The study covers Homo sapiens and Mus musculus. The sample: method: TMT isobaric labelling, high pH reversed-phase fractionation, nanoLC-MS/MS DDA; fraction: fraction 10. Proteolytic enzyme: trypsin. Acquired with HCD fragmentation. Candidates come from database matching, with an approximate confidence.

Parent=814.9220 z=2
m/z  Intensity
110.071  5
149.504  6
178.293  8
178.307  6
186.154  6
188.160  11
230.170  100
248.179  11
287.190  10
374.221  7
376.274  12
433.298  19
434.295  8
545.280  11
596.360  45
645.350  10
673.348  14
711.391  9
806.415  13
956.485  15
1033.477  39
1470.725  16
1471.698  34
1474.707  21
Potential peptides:
#1 [TMT6plex]-GSGGGQGSTN[Deamidated]YGK[TMT6plex], 0.90
Mods: a TMT 6/10/11-plex tag on the N-terminus, deamidation on N10 and a TMT 6/10/11-plex tag on K13; Calculated monoisotopic mass: 1627.8208 Da; Error: +5.3 ppm; Intensity explained: 70%; Precursor neutral mass: 1627.829 Da; Order not shown by the fragments: G7-T9
Assignments: 376.274 is y1+; 433.298 is y2+; 596.360 is y3+; 711.391 is y4+; 956.485 is y7+; 287.190 is b1+; 374.221 is b2+; 545.280 is b5+; 673.348 is b6+; 1033.477 is b10+; 645.350 is a6+; 806.415 is p-NH3++; 230.170 is cleaved tag